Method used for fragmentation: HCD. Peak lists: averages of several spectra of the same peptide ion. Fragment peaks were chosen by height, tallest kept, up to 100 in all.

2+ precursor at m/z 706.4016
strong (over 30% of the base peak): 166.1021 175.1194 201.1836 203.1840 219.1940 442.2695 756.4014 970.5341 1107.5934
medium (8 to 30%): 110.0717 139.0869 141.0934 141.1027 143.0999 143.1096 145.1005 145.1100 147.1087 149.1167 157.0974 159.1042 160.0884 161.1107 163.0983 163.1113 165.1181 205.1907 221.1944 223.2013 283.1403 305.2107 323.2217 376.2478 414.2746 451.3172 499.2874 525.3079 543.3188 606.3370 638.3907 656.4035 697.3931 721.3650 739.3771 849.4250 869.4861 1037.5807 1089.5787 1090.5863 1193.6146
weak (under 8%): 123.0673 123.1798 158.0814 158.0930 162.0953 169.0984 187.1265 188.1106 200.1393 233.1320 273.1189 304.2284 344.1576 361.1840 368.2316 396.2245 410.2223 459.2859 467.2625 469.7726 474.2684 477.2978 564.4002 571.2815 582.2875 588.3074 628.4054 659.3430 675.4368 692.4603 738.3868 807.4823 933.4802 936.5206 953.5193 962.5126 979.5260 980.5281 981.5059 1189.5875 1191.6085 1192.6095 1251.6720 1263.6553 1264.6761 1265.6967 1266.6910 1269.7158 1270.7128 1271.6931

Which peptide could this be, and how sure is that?
[+304.2054]-HTIPANIADR
Est. probability: 0.99
Runners-up: none

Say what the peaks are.
175.1194 → y1
756.4014 → y7
970.5341 → y9
442.2695 → b1
305.2107 → cleaved tag
414.2746 → a1
283.1403 → int. PAN
869.4861 → y8
656.4035 → b3
110.0717 → H immonium
543.3188 → b2
739.3771 → y7-NH3
697.3931 → parent-H2O^2+
525.3079 → b2-H2O
638.3907 → b3-H2O
158.0930 → y1-NH3
582.2875 → int. PANIAD
588.3074 → y5
361.1840 → y3
396.2245 → int. IPAN
469.7726 → b6^2+
273.1189 → y2-NH3
344.1576 → y3-NH3
738.3868 → y7-H2O
659.3430 → y6
467.2625 → int. PANIA
474.2684 → y4
571.2815 → y5-NH3
628.4054 → a3

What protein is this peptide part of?
Acetyl-coenzyme A synthetase (acs, P27550), residues 7 to 16.

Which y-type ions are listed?
y1, y3, y4, y5, y6, y7, y8 and y9.

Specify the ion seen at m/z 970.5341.
The ion y9 gives the peak at m/z 970.5341; it corresponds to the last 9 residues (TIPANIADR), charge 1+.